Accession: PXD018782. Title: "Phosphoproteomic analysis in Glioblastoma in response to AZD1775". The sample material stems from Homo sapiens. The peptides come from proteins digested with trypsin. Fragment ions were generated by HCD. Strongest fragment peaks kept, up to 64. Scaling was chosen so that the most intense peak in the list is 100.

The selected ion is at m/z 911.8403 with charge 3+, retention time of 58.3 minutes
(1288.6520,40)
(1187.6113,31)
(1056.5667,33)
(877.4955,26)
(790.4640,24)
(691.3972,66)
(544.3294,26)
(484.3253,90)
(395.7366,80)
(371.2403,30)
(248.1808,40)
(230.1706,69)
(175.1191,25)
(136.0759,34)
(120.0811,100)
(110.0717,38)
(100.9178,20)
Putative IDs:
1. [+229.1629]-SLNFVSTLLQITMSEQLDLPVR [90%]
Modifications: a TMT 6/10/11-plex tag on the N-terminus
Chemical formula: C119[13C]4H206N29[15N]O37S
Precursor error: +0.2 ppm
Share of listed intensity explained: 73%
Cleavages seen: 10 of 21
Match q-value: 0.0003
Precursor neutral mass: 2732.499 Da
Order not shown by the fragments: S1-N3, T7-I11, S14-D18, P20-V21
Fragment assignments: immonium F at 120.0811, y1+ at 175.1191, whole tag at 230.1706, y3+ at 371.2403, y4+ at 484.3253, b3+ at 544.3294, b4+ at 691.3972, b5+ at 790.4640, b6+ at 877.4955, y9+ at 1056.5667, y10+ at 1187.6113, y11+ at 1288.6520